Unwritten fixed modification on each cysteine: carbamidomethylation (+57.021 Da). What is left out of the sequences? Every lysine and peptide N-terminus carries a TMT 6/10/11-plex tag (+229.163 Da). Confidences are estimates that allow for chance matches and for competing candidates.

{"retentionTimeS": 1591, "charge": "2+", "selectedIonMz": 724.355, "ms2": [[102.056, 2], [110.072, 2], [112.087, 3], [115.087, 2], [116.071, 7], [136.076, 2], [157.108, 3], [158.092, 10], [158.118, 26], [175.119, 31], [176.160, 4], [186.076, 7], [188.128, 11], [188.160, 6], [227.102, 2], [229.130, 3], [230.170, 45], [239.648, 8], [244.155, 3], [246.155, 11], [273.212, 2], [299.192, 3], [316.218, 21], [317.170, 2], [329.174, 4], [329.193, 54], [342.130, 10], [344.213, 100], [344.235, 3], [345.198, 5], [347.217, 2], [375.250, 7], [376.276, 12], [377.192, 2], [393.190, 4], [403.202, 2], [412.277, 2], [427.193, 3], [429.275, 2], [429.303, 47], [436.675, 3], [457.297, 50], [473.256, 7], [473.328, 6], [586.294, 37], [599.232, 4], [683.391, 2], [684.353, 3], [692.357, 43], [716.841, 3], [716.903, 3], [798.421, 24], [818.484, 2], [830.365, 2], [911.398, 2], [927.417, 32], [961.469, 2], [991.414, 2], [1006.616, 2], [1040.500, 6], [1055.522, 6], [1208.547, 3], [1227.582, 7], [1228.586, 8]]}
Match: NIPEDAADM[Oxidation]AR (firm, 99%)
Modifications: oxidation on M9
Chemical formula: C56[13C]4H99N16[15N]O22S
Matched intensity: 76%
Protein match: Bifunctional purine biosynthesis protein ATIC (Atic, Q9CWJ9)
Location: 80-90
Observed mass: 1446.695 Da
Residues the ladder does not order: P3-E4, A6-D8
Peak labels:
344.213 b1
329.193 y3-CH4SO
457.297 b2
429.303 a2
230.170 whole tag
692.357 precursor-CH4SO 2+
586.294 y6-CH4SO
927.417 y9-CH4SO
175.119 y1
798.421 b5
316.218 a1
246.155 y2
342.130 int(PED)
158.092 y1-NH3
1055.522 b8
1040.500 y10-CH4SO
599.232 int(PEDAAD)
393.190 y3
157.108 y1-H2O
229.130 y2-NH3
112.087 imm(R-NH3)
227.102 int(PE)
102.056 imm(E)
991.414 y9
683.391 b4
830.365 y8-CH4SO

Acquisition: Organism(s): Mus musculus. Sample conditions: strain: C57BL/6 background; material: tibialis anterior muscle; health: mixed: healthy and Duchenne muscular dystrophy models; time: 80 weeks of age; multiplexed genotypes: wild type, mdx, mdx52 (3 mice each); fraction: IEF fraction 17. Proteolytic enzyme: trypsin. MS instrument: Q Exactive | fragmentation: HCD.